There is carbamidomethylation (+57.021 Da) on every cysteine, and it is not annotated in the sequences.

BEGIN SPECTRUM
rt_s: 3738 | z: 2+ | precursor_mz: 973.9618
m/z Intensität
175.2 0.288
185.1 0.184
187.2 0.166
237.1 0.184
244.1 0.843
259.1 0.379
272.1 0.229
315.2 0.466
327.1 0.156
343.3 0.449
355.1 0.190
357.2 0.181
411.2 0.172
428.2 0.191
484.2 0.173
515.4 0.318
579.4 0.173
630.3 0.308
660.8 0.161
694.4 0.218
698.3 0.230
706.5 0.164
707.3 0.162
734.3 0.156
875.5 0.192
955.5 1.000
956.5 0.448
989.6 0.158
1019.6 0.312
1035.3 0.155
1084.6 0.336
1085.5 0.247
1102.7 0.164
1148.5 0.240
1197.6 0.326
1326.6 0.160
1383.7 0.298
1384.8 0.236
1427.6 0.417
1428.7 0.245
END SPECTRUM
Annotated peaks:
mz,ion
175.2,y1
579.4,y4
694.4,y5
1019.6,y8
1148.5,y9
244.1,b3
343.3,b4
315.2,a4
428.2,a5
ID: AGDVITELEPIDDAWM[Oxidation]R (90%)
Mods: oxidation on M16
Error: -0.0 ppm
Intensity explained: 29%
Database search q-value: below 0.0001
Protein's organism: Mus musculus
Measured neutral mass: 1945.909 Da
Stretches of unproven order: A1-D3, I5-L8, P10-D12, A14-M16

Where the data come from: The specimen is from Mus musculus. Enzyme: trypsin. MS2 resolution: low (0.5 m/z tolerance).